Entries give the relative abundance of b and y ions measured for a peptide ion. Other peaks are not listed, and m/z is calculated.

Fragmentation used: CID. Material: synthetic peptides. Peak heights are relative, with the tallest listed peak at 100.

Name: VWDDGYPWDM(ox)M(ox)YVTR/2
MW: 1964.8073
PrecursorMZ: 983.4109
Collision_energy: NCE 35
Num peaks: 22
375.235 1 y3
401.182 2 b3
516.209 3 b4
538.298 2 y4
615.768 4 y9²⁺
685.334 2 y5
697.299 1 y10²⁺
736.294 26 b6
832.369 6 y6
833.346 3 b7
840.837 6 y13²⁺
933.877 3 y14²⁺
947.396 7 y7
1019.426 2 b8
1133.475 2 y8
1134.453 4 b9
1230.528 100 y9
1393.592 3 y10
1450.613 5 y11
1565.640 2 y12
1680.667 2 y13
1690.655 2 b13

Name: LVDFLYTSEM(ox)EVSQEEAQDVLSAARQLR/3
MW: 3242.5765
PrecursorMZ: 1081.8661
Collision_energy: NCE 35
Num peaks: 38
328.187 1 b3
401.238 3 y7²⁺
457.780 3 y8²⁺
475.255 2 b4
507.314 5 y9²⁺
564.828 1 y10²⁺
588.339 7 b5
628.857 3 y11²⁺
664.376 4 y12²⁺
728.897 5 y13²⁺
751.403 5 b6
793.418 7 y14²⁺
801.469 1 y7
852.450 5 b7
857.448 9 y15²⁺
900.964 42 y16²⁺
939.482 4 b8
950.498 18 y17²⁺
1013.621 6 y9
1015.019 9 y18²⁺
1068.525 5 b9
1088.537 4 y19²⁺
1128.648 3 y10
1153.058 10 y20²⁺
1196.574 57 y21²⁺
1215.560 9 b10
1247.098 75 y22²⁺
1256.707 17 y11
1327.744 2 y12
1328.630 100 y23²⁺
1344.603 6 b11
1385.172 27 y24²⁺
1443.671 4 b12
1458.706 4 y25²⁺
1478.698 3 b26²⁺
1516.219 12 y26²⁺
1535.240 2 b27²⁺
1565.754 2 y27²⁺

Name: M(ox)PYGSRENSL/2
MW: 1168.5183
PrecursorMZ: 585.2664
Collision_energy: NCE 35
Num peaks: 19
219.134 11 y2
245.095 28 b2
381.691 11 y7²⁺
408.159 56 b3
462.219 11 y4
463.222 28 y8²⁺
465.180 39 b4
476.203 33 b8²⁺
511.749 39 y9²⁺
519.719 89 b9²⁺
552.212 22 b5
618.321 6 y5
705.353 11 y6
708.313 6 b6
762.374 100 y7
837.356 6 b7
925.437 61 y8
951.399 6 b8
1022.490 11 y9

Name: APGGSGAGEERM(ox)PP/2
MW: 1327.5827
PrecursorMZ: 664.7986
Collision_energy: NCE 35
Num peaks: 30
213.123 35 y2
226.119 4 b3
283.140 3 b4
360.159 7 y3
370.172 5 b5
427.194 6 b6
451.705 1 y8²⁺
480.216 13 y9²⁺
485.223 5 b11²⁺
498.231 11 b7
516.260 21 y4
523.732 5 y10²⁺
552.243 4 y11²⁺
555.252 1 b8
558.741 48 b12²⁺
580.754 23 y12²⁺
607.267 57 b13²⁺
629.280 69 y13²⁺
645.302 33 y5
684.295 12 b9
774.345 10 y6
813.337 11 b10
831.367 51 y7
902.404 13 y8
959.425 30 y9
969.438 18 b11
1046.457 12 y10
1103.479 5 y11
1116.474 100 b12
1160.500 24 y12

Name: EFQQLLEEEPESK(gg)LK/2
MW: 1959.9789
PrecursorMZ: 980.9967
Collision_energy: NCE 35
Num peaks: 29
405.177 2 b3
502.335 5 y3
533.235 5 b4
589.367 14 y4
601.799 2 y9²⁺
646.320 14 b5
714.883 4 y11²⁺
718.409 4 y5
759.404 19 b6
778.912 2 y12²⁺
815.462 100 y6
842.941 8 y13²⁺
851.402 3 b13²⁺
888.446 13 b7
907.944 8 b14²⁺
916.475 3 y14²⁺
944.505 46 y7
1017.489 14 b8
1073.547 49 y8
1146.531 23 b9
1202.590 79 y9
1315.674 61 y10
1372.627 3 b11
1428.758 17 y11
1459.659 1 b12
1556.817 6 y12
1684.875 1 y13
1701.797 4 b13
1814.881 4 b14

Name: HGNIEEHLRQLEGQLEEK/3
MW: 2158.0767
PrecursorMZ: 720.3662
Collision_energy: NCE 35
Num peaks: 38
259.645 3 y4²⁺
276.155 14 y2
309.131 4 b3
352.185 1 y6²⁺
405.198 4 y3
409.183 2 b7²⁺
422.215 7 b4
518.282 8 y4
537.277 3 y9²⁺
543.776 12 b9²⁺
551.257 10 b5
607.805 5 b10²⁺
615.328 5 y10²⁺
646.341 3 y5
664.347 8 b11²⁺
671.870 6 y11²⁺
680.300 12 b6
703.362 34 y6
728.868 5 b12²⁺
740.399 28 y12²⁺
757.379 6 b13²⁺
804.921 25 y13²⁺
817.359 4 b7
821.408 34 b14²⁺
832.405 6 y7
869.442 37 y14²⁺
877.950 20 b15²⁺
925.984 16 y15²⁺
930.443 5 b8
942.472 48 b16²⁺
945.489 3 y8
983.005 51 y16²⁺
1006.993 44 b17²⁺
1011.516 100 y17²⁺
1073.547 3 y9
1086.544 5 b9
1229.648 2 y10
1342.733 2 y11

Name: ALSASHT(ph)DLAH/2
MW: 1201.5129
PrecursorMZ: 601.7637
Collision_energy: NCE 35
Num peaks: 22
185.128 4 b2
227.114 9 y2
272.160 4 b3
340.198 16 y3
343.198 2 b4
387.153 3 y6²⁺
430.230 14 b5
455.225 10 y4
466.187 15 y8²⁺
488.710 1 b9²⁺
509.703 100 y9²⁺
566.245 12 y10²⁺
567.289 6 b6
636.239 4 y5
748.303 4 b7
773.298 12 y6
860.330 20 y7
863.329 21 b8
931.367 8 y8
976.414 14 b9
1018.399 15 y9
1047.451 45 b10

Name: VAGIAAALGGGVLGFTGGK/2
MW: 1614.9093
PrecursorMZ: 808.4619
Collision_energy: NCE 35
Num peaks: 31
261.156 5 y3
341.218 2 b4
362.203 12 y4
412.255 3 b5
483.293 6 b6
509.272 18 y5
554.330 18 b7
566.293 55 y6
567.319 19 y13²⁺
667.414 35 b8
679.377 31 y7
723.409 2 y17²⁺
724.435 21 b9
758.928 2 y18²⁺
778.446 10 y8
781.457 15 b10
835.467 23 y9
838.478 7 b11
892.489 48 y10
937.547 21 b12
949.510 100 y11
1050.631 34 b13
1062.594 31 y12
1107.652 12 b14
1133.631 18 y13
1204.668 12 y14
1254.720 10 b15
1275.706 11 y15
1355.768 6 b16
1412.790 2 b17
1469.811 1 b18

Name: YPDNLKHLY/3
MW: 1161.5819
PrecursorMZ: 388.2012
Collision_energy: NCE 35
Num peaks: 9
182.081 7 y1
261.123 1 b2
295.165 4 y2
366.190 1 b6²⁺
376.150 2 b3
434.719 1 b7²⁺
451.740 7 y7²⁺
491.261 20 b8²⁺
500.267 100 y8²⁺

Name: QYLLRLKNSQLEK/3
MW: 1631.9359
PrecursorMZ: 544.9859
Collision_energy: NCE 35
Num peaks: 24
276.155 6 y2
292.129 6 b2
359.690 5 y6²⁺
389.239 6 y3
405.213 5 b3
423.738 3 y7²⁺
458.292 8 b7²⁺
480.280 5 y8²⁺
515.314 3 b8²⁺
517.298 6 y4
518.297 26 b4
558.330 24 y9²⁺
558.830 11 b9²⁺
604.330 13 y5
614.872 52 y10²⁺
671.414 100 y11²⁺
679.401 5 b11²⁺
718.373 56 y6
743.922 66 b12²⁺
752.946 27 y12²⁺
787.482 5 b6
846.468 6 y7
915.577 2 b7
959.552 3 y8